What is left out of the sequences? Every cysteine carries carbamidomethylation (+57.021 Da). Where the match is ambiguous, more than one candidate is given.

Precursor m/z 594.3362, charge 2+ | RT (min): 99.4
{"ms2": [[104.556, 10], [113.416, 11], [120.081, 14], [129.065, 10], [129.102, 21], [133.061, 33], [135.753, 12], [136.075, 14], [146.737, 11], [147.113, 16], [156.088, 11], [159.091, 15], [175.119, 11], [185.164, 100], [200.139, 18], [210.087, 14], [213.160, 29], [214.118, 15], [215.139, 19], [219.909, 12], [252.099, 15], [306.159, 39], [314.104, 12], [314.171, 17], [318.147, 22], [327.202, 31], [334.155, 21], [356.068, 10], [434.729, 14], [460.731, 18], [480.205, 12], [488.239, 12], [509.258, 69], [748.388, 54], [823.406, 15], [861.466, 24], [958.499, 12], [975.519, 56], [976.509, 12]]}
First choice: LVNLGSSEAGLK
Confidence: very likely, 90%
Theoretical neutral mass: 1186.6558 Da; Precursor mass error: +1.8 ppm; Share of listed intensity explained: 40%; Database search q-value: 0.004; Species: Physcomitrium patens; Order not shown by the fragments: L1-V2, G5-L11
Annotated peaks: 129.102 -> y1-H2O | 147.113 -> y1 | 185.164 -> a2 | 213.160 -> b2 | 327.202 -> b3 | 748.388 -> y8 | 861.466 -> y9 | 958.499 -> y10-NH3 | 975.519 -> y10

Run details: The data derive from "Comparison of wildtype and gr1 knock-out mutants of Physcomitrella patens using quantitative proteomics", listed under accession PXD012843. The origin of the sample is Physcomitrium patens. Experimental condition: material: protonema; treatment: low light; mixed genotypes: wild type background (plastid roGFP2 sensor line) and gr1 knockout. The peptides result from digestion with trypsin. MS2 spectra: HCD, acquired on Q Exactive.